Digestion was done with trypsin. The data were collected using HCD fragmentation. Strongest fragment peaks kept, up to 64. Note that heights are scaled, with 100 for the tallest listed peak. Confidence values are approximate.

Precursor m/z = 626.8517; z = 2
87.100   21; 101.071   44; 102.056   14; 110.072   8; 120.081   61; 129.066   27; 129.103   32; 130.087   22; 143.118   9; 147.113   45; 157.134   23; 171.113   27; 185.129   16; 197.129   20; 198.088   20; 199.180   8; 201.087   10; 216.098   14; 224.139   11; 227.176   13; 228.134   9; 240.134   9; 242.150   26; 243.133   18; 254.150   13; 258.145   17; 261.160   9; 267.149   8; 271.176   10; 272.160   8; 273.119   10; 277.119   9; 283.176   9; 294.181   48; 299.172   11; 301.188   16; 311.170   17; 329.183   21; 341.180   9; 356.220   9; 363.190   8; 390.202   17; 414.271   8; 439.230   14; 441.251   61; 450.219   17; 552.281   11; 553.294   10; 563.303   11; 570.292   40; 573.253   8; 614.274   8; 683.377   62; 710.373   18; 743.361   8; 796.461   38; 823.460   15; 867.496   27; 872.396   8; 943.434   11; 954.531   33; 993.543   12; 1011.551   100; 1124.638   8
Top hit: GALGSAILEFFK, 99%
PTMs: none
Theoretical neutral mass: 1251.6863 Da
Precursor error: +2.0 ppm
Backbone bonds with an ion: 10 of 11
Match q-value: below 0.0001
Precursor neutral mass: 1251.689 Da
Stretches of unproven order: G1-A2
Fragment annotation:
- 147.113: y1
- 294.181: y2
- 441.251: y3
- 570.292: y4
- 683.377: y5
- 796.461: y6
- 867.496: y7
- 954.531: y8
- 1011.551: y9
- 1124.638: y10
- 129.066: b2
- 242.150: b3
- 299.172: b4
- 129.103: y1-H2O
- 130.087: y1-NH3
- 552.281: y4-H2O
- 993.543: y9-H2O
- 224.139: b3-H2O
- 439.230: b6-H2O
- 101.071: a2
- 271.176: a4
- 143.118: internal-LG-CO
- 157.134: internal-AL-CO
- 171.113: internal-LG
- 185.129: internal-AL
- 198.088: internal-GSA-H2O
- 199.180: internal-IL-CO
- 216.098: internal-GSA
- 227.176: internal-IL
- 240.134: internal-LGS-H2O
- 243.133: internal-LE
- 254.150: internal-SAI-H2O
- 258.145: internal-LGS
- 272.160: internal-SAI
- 277.119: internal-EF
- 329.183: internal-ALGS
- 356.220: internal-ILE
- 390.202: internal-LEF
- 102.056: imm E
- 120.081: imm F